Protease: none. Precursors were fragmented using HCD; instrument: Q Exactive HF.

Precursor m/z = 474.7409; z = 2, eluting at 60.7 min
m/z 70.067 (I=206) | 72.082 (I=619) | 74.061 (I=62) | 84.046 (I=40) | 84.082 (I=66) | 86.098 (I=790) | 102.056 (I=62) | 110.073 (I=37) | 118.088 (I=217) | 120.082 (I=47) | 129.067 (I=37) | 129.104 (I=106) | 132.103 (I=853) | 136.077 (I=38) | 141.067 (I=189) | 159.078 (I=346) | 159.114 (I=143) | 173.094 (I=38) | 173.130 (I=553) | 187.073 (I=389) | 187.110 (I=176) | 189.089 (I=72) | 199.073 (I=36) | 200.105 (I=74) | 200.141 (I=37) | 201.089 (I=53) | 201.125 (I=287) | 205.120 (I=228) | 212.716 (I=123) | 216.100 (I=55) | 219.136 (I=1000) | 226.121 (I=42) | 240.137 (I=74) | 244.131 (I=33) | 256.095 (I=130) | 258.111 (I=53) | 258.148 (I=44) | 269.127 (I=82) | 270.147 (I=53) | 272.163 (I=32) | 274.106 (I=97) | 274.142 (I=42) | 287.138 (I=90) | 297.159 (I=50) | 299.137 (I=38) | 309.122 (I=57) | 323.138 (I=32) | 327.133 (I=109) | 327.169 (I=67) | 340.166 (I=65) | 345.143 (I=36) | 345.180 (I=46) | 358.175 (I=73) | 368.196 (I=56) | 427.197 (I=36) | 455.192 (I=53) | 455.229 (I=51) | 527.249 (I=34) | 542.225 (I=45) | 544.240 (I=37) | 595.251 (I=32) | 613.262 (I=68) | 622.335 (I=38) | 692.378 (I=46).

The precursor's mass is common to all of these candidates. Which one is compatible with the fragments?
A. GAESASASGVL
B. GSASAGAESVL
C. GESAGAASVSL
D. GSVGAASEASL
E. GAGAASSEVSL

Answer: C

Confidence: 99%
Fragment matches: 219.136 [y2] | 132.103 [y1] | 86.098 [imm. L/I] | 72.082 [imm. V] | 187.073 [b2] | 159.078 [a2] | 201.125 [y2-H2O] | 187.110 [int SV] | 159.114 [int SV-CO] | 256.095 [b3-H2O] | 327.133 [b4-H2O] | 274.106 [b3] | 287.138 [int SAGA] | 240.137 [int ASV-H2O] | 200.105 [int AGA] | 613.262 [b8-H2O] | 102.056 [imm. E] | 216.100 [int SAG] | 455.192 [b6-H2O] | 345.180 [int ASVS] | 258.148 [int ASV] | 274.142 [int SVS] | 84.046 [imm. E-H2O] | 544.240 [b7] | 129.067 [int AG] | 345.143 [b4]